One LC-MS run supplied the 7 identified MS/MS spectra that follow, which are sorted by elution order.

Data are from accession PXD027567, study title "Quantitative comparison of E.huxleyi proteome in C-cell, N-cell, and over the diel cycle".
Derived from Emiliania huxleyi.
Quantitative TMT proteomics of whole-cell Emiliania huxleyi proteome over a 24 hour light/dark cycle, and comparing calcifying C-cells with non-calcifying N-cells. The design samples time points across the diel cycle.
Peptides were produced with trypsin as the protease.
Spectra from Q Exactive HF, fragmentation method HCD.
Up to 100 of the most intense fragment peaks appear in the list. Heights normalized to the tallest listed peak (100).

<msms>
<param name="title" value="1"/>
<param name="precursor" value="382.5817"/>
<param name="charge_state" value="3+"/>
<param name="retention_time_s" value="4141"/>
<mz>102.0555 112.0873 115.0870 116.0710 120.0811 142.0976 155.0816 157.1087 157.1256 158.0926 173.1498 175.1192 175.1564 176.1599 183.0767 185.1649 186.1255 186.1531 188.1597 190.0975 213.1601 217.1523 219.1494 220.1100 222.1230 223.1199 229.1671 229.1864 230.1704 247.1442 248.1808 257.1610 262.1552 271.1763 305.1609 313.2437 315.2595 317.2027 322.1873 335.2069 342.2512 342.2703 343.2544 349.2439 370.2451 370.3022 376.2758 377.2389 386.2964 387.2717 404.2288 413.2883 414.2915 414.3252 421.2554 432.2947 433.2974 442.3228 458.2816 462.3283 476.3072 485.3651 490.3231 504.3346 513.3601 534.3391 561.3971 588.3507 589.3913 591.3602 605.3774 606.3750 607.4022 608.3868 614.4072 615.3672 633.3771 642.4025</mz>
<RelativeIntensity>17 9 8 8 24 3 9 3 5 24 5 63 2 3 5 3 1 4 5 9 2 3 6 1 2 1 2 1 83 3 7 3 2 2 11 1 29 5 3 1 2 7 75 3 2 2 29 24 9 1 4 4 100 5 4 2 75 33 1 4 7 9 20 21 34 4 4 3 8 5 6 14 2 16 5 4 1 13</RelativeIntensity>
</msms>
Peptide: (+229.16)-IAVEAGK(+229.16) [98%]
Annotated peaks: {"376.2758": "y1 +K(+229.16)", "433.2974": "y2 +G", "217.1523": "y2++", "504.3346": "y3 +A", "633.3771": "y4 +E", "343.2544": "b1 +(+229.16)-I", "414.2915": "b2 +A", "513.3601": "b3 +V", "642.4025": "b4 +E", "615.3672": "y4-H2O", "315.2595": "a1", "386.2964": "a2", "485.3651": "a3", "614.4072": "a4", "102.0555": "imm E", "230.1704": "intact tag"}

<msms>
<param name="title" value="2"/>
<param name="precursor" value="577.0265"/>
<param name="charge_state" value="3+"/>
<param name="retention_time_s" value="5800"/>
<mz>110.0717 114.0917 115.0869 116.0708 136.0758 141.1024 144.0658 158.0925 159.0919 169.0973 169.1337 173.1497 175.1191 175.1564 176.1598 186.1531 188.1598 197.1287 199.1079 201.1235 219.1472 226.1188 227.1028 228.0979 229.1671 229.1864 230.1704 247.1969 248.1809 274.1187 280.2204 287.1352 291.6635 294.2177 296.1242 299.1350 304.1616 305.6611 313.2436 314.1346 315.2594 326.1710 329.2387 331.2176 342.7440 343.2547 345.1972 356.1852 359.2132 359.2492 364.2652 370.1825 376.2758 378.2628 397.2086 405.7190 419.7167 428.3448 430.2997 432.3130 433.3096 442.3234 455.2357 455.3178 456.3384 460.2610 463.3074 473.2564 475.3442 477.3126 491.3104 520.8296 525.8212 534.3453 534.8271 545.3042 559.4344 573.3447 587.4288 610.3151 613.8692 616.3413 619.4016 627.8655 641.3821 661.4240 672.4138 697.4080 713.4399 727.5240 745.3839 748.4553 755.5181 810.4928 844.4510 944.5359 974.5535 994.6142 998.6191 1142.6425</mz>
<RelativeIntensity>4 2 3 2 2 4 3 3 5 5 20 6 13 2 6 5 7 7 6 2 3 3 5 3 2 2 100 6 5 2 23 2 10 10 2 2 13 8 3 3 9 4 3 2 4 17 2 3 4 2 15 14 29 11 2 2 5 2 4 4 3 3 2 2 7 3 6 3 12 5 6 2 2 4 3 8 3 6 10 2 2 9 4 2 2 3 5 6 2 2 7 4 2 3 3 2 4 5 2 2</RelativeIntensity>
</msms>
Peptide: (+229.16)-K(+229.16)PAPESWVK(+229.16) [99%]
Annotated peaks: {"376.2758": "y1 +K(+229.16)", "475.3442": "y2 +V", "661.4240": "y3 +W", "331.2176": "y3++", "748.4553": "y4 +S", "974.5535": "y6 +PE", "1142.6425": "y8 +PA", "587.4288": "b1 +(+229.16)-K(+229.16)", "294.2177": "b1++", "342.7440": "b2++ +P", "755.5181": "b3 +A", "378.2628": "b3++", "491.3104": "b5++ +PE", "534.8271": "b6++ +S", "627.8655": "b7++ +W", "359.2492": "y1-NH3", "525.8212": "b6-H2O++", "559.4344": "a1", "727.5240": "a3", "159.0919": "imm W", "230.1704": "intact tag"}

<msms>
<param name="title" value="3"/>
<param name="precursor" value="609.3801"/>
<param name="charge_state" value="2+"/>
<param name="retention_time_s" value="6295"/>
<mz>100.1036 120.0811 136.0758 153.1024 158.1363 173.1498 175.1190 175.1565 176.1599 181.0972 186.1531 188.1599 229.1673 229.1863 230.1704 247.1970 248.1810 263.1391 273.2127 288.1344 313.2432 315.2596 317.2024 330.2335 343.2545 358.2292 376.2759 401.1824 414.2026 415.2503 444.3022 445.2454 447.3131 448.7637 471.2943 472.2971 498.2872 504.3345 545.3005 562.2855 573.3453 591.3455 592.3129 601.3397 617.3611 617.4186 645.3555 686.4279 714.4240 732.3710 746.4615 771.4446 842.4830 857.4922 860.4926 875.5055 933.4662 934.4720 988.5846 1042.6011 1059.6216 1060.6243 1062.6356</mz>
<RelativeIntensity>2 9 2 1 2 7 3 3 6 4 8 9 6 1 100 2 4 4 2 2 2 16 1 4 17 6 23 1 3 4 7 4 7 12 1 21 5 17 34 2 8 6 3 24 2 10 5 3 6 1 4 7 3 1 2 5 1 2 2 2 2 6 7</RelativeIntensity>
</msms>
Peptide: (+229.16)-LEELGAK(+229.16) [99%]
Annotated peaks: {"376.2759": "y1 +K(+229.16)", "447.3131": "y2 +A", "504.3345": "y3 +G", "617.4186": "y4 +L", "746.4615": "y5 +E", "875.5055": "y6 +E", "343.2545": "b1 +(+229.16)-L", "472.2971": "b2 +E", "601.3397": "b3 +E", "714.4240": "b4 +L", "771.4446": "b5 +G", "842.4830": "b6 +A", "857.4922": "y6-H2O", "315.2596": "a1", "444.3022": "a2", "573.3453": "a3", "686.4279": "a4", "230.1704": "intact tag"}

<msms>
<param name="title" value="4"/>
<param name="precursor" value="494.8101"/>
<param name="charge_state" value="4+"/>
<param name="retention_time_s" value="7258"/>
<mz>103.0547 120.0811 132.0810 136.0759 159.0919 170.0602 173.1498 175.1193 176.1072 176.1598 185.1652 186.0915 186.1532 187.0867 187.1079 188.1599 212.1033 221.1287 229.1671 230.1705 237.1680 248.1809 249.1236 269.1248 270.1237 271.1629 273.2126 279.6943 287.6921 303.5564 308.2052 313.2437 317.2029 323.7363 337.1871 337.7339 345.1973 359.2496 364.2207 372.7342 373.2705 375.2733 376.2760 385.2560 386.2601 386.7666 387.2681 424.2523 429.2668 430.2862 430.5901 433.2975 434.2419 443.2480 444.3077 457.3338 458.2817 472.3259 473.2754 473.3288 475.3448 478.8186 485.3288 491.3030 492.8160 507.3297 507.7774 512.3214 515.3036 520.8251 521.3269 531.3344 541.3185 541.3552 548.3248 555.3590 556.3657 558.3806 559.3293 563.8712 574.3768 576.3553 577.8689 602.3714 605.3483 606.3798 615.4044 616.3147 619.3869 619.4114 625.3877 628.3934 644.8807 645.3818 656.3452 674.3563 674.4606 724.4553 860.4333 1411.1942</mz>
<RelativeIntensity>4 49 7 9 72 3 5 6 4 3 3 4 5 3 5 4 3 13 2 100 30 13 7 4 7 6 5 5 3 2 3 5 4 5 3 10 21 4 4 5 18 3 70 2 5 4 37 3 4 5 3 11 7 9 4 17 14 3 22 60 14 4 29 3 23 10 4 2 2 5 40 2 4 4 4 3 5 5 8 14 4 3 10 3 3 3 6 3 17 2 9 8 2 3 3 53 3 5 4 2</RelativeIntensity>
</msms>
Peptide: (+229.16)-SK(+229.16)VPNGITFTPK(+229.16) [99%]
Annotated peaks: {"376.2760": "y1 +K(+229.16)", "473.3288": "y2 +P", "237.1680": "y2++", "574.3768": "y3 +T", "287.6921": "y3++", "317.2029": "b1 +(+229.16)-S", "674.4606": "b2 +K(+229.16)", "337.7339": "b2++", "387.2681": "b3++ +V", "492.8160": "b5++ +PN", "521.3269": "b6++ +G", "577.8689": "b7++ +I", "628.3934": "b8++ +T", "359.2496": "y1-NH3", "556.3657": "y3-H2O", "512.3214": "b6-H2O++", "619.3869": "b8-H2O++", "269.1248": "internal PNG", "120.0811": "imm F", "230.1705": "intact tag"}

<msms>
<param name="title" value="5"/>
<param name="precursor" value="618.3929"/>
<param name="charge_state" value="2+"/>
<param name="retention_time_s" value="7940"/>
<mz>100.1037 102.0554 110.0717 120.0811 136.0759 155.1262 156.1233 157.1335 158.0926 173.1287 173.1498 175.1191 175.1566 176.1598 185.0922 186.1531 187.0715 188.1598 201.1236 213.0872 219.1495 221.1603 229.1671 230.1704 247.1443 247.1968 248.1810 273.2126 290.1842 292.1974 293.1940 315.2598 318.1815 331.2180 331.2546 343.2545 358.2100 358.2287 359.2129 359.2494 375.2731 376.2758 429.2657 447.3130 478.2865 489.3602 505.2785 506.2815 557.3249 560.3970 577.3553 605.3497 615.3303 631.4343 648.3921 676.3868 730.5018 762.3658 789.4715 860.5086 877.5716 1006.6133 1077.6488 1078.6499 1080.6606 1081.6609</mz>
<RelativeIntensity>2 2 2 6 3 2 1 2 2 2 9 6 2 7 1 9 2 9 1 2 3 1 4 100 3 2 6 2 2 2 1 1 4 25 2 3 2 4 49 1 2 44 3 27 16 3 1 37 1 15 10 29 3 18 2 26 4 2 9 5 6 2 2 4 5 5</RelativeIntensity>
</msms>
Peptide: (+229.16)-EFVALAK(+229.16) [99%]
Species: Emiliania huxleyi
Annotated peaks: {"376.2758": "y1 +K(+229.16)", "447.3130": "y2 +A", "560.3970": "y3 +L", "631.4343": "y4 +A", "730.5018": "y5 +V", "877.5716": "y6 +F", "359.2129": "b1 +(+229.16)-E", "506.2815": "b2 +F", "605.3497": "b3 +V", "676.3868": "b4 +A", "789.4715": "b5 +L", "860.5086": "b6 +A", "359.2494": "y1-NH3", "331.2180": "a1", "478.2865": "a2", "577.3553": "a3", "648.3921": "a4", "219.1495": "internal FV-CO", "247.1443": "internal FV", "318.1815": "internal FVA", "102.0554": "imm E", "120.0811": "imm F", "230.1704": "intact tag"}

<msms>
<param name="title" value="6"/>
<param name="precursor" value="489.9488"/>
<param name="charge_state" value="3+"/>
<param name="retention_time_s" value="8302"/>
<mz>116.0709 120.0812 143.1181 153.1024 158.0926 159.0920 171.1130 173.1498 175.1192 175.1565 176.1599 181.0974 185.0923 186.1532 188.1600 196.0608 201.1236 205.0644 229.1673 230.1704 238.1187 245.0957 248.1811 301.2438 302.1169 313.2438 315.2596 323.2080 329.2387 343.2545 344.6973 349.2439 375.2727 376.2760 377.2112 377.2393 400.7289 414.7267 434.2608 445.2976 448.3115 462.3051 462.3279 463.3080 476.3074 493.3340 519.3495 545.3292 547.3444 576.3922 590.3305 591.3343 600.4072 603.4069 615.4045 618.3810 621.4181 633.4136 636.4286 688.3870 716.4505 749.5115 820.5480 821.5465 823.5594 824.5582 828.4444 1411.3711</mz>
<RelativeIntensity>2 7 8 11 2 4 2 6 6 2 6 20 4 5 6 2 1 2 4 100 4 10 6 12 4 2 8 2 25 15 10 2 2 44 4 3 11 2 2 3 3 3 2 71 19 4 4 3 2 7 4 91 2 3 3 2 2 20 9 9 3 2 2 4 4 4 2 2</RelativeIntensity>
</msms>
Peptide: (+229.16)-VFDPM(+15.99)GLSK(+229.16) [99%]
Species: Emiliania huxleyi
Annotated peaks: {"376.2760": "y1 +K(+229.16)", "463.3080": "y2 +S", "576.3922": "y3 +L", "633.4136": "y4 +G", "329.2387": "b1 +(+229.16)-V", "476.3074": "b2 +F", "591.3343": "b3 +D", "688.3870": "b4 +P", "445.2976": "y2-H2O", "615.4045": "y4-H2O", "716.4505": "y5-CH4SO", "828.4444": "b6-CH4SO", "301.2438": "a1", "448.3115": "a2", "143.1181": "internal GL-CO", "171.1130": "internal GL", "201.1236": "internal LS", "205.0644": "internal M(+15.99)G", "245.0957": "internal PM(+15.99)", "302.1169": "internal PM(+15.99)G", "120.0812": "imm F", "230.1704": "intact tag"}

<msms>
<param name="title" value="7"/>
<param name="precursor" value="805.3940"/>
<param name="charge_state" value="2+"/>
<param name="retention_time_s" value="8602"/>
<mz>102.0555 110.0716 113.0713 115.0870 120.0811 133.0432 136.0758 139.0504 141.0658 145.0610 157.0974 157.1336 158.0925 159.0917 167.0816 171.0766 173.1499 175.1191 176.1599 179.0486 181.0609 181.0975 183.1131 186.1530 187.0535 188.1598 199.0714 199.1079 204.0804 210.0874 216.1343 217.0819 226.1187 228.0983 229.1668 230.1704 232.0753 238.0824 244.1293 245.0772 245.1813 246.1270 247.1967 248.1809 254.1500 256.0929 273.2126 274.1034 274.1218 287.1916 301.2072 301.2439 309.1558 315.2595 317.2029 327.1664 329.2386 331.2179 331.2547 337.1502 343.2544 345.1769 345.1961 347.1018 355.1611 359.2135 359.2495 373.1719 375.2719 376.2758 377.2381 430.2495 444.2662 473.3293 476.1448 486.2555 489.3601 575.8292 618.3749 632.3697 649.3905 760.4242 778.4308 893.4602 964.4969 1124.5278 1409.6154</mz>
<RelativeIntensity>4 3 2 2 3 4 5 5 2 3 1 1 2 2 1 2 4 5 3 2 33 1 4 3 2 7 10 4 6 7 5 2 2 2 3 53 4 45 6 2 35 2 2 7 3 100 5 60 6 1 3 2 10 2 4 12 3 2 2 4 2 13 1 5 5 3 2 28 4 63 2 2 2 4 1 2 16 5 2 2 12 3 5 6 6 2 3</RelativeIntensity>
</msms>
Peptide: (+42.01)-SSGVLC(+57.02)ADEC(+57.02)LK(+229.16) [99%]
Species: Emiliania huxleyi
Annotated peaks: {"376.2758": "y1 +K(+229.16)", "489.3601": "y2 +L", "649.3905": "y3 +C(+57.02)", "778.4308": "y4 +E", "893.4602": "y5 +D", "964.4969": "y6 +A", "1124.5278": "y7 +C(+57.02)", "217.0819": "b2 +(+42.01)-SS", "274.1034": "b3 +G", "373.1719": "b4 +V", "486.2555": "b5 +L", "359.2495": "y1-NH3", "632.3697": "y3-NH3", "760.4242": "y4-H2O", "199.0714": "b2-H2O", "256.0929": "b3-H2O", "355.1611": "b4-H2O", "102.0555": "a1", "345.1769": "a4", "145.0610": "internal SG", "157.0974": "internal GV", "204.0804": "internal C(+57.02)A-CO", "226.1187": "internal SGV-H2O", "232.0753": "internal C(+57.02)A", "244.1293": "internal SGV", "245.0772": "internal DE", "246.1270": "internal LC(+57.02)-CO", "274.1218": "internal LC(+57.02)", "347.1018": "internal C(+57.02)AD", "476.1448": "internal C(+57.02)ADE", "133.0432": "imm C(cam)", "230.1704": "intact tag"}